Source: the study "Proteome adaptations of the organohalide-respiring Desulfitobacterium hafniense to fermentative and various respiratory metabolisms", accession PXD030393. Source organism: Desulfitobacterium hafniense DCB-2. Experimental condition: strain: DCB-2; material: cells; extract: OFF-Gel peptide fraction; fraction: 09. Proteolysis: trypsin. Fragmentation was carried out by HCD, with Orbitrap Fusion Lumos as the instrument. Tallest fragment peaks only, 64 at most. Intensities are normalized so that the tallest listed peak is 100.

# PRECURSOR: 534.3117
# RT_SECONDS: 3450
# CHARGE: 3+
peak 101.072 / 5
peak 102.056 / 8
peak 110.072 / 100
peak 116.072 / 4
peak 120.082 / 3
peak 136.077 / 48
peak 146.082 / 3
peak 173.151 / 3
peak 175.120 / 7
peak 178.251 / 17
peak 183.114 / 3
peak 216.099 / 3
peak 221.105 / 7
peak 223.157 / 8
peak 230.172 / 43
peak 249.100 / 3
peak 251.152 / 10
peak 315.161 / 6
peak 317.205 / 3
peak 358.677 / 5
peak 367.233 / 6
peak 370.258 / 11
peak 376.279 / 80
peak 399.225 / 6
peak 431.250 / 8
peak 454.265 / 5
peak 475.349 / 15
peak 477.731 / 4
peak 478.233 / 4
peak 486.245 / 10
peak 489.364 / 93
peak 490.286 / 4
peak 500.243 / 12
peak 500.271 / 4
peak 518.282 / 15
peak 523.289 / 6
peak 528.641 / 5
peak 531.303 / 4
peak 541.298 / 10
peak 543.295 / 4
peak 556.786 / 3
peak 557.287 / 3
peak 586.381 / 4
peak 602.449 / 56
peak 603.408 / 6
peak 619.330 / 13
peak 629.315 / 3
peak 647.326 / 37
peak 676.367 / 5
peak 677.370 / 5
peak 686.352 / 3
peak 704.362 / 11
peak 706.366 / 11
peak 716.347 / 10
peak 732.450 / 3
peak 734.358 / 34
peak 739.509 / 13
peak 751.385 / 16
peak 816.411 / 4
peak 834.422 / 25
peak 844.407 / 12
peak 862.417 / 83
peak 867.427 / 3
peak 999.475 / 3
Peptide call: [TMT6plex]-SNSQ[Deamidated]SQHLIK[TMT6plex]
Conf.: 99%
Competing matches: none
Mods: a TMT 6/10/11-plex tag on the N-terminus, deamidation on Q4 and a TMT 6/10/11-plex tag on K10
Elemental formula: C63[13C]8H119N17[15N]2O22
Intensity explained: 74%
Bond coverage: 9 of 9
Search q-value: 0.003
Taxon: Desulfitobacterium hafniense
Measured neutral mass: 1599.913 Da
Fragment matches:
376.28: y1
489.36: y2
602.45: y3
739.51: y4
370.26: y4 2+
317.21: b1
431.25: b2
518.28: b3
647.33: b4
734.36: b5
862.42: b6
999.48: b7
500.24: b7 2+
556.79: b8 2+
500.27: b3-H2O
629.32: b4-H2O
716.35: b5-H2O
844.41: b6-H2O
490.29: a3
619.33: a4
706.37: a5
834.42: a6
528.64: parent-NH3 3+
216.10: SQ internal
223.16: HL-CO internal
251.15: HL internal
101.07: immonium Q
110.07: immonium H
230.17: tag ion
557.29: b8 2+ M+1